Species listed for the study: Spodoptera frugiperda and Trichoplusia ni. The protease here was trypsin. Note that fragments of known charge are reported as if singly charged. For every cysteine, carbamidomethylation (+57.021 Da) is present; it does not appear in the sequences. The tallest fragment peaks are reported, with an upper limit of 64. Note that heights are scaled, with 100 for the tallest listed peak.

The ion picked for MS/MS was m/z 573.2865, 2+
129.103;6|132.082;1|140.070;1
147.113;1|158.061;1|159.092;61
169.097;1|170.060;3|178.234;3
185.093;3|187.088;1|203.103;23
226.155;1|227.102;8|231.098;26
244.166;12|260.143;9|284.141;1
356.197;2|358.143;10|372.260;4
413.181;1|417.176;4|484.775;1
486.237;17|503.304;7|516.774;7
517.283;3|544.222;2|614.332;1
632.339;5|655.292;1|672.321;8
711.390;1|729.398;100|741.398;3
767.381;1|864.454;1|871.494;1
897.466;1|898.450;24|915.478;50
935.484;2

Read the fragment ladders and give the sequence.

Precursor (2+) at m/z 573.2865: neutral mass 1144.558 Da.

The y-ion series, read from the C-terminus, with a start of 19.018 (water plus a proton):
y1 147.113: +128.095 = K
y2 244.166: +97.053 = P
y3 372.260: +128.094 = K
y4 503.304: +131.044 = M
y5 632.339: +129.035 = E
y6 729.398: +97.059 = P
y7 915.478: +186.080 = W
The last y ion falls 230.09 short of MH+, which corresponds to a mass that would fit E + T

b ladder, read from the N-terminal end, beginning with a proton (1.007):
b2 231.098: +230.091 = a mass that would fit E + T, or M + V
b3 417.176: +186.078 = W

So far the sequence reads (230.091 Da)WPEMKPK, with masses in place of the unread parts.

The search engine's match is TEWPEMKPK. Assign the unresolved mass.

- TE: calculated 230.090, observed 230.091
Calculated mass 1144.559 Da; observed 1144.558 Da.

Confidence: 99%
Annotation:
- 147.113: y1 +K
- 244.166: y2 +P
- 372.260: y3 +K
- 503.304: y4 +M
- 632.339: y5 +E
- 729.398: y6 +P
- 915.478: y7 +W
- 231.098: b2 +TE
- 417.176: b3 +W
- 129.103: y1-H2O
- 226.155: y2-H2O
- 614.332: y5-H2O
- 711.390: y6-H2O
- 356.197: y6-H2O++
- 897.466: y7-H2O
- 898.450: y7-NH3
- 203.103: a2
- 227.102: internal PE
- 260.143: internal MK
- 284.141: internal WP
- 358.143: internal PEM
- 413.181: internal EWP
- 486.237: internal PEMK
- 544.222: internal WPEM
- 159.092: imm W